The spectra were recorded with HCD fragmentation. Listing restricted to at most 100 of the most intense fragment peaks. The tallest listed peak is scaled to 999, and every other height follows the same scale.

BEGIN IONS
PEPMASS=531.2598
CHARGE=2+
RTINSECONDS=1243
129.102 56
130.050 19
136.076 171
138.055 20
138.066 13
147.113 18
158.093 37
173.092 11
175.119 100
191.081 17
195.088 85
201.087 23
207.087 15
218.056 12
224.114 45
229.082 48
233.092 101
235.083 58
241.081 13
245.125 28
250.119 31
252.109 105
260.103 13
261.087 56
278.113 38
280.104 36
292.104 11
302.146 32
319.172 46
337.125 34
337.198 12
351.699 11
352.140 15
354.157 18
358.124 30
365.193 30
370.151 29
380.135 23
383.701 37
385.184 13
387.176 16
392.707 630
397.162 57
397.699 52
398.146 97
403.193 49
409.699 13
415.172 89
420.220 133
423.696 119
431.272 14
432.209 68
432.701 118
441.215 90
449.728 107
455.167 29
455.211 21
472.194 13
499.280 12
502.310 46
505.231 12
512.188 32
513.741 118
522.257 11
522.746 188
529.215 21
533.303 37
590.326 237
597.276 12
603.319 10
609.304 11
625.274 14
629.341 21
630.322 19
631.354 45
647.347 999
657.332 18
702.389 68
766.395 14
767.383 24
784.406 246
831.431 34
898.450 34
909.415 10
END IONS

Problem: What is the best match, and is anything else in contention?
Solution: YNHGGITGSR - 0.99

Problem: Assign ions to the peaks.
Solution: 136.076 imm(Y), 158.093 y1-NH3, 175.119 y1, 195.088 internal-HG, 224.114 internal-NH-CO, 245.125 y2-NH3, 250.119 a2, 252.109 internal-NH, 260.103 b2-H2O, 261.087 b2-NH3, 278.113 b2, 302.146 y3-NH3, 319.172 y3, 365.193 internal-HGGI, 383.701 y8-H2O(2+), 387.176 a3, 392.707 y8(2+), 397.162 b3-H2O, 398.146 b3-NH3, 403.193 y4-NH3, 415.172 b3, 420.220 y4, 441.215 y9-NH3(2+), 449.728 y9(2+), 455.167 b4-NH3, 472.194 b4, 512.188 b5-NH3, 522.257 precursor-H2O(2+), 522.746 precursor-NH3(2+), 529.215 b5, 533.303 y5, 590.326 y6, 625.274 b6-NH3, 629.341 y7-H2O, 630.322 y7-NH3, 647.347 y7, 766.395 y8-H2O, 767.383 y8-NH3, 784.406 y8, 898.450 y9

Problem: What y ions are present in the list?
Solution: y1, y3, y4, y5, y6, y7, y8 and y9.

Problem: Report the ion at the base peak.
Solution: What appears at m/z 647.347 is y7, namely the last 7 residues (GGITGSR), charge 1+.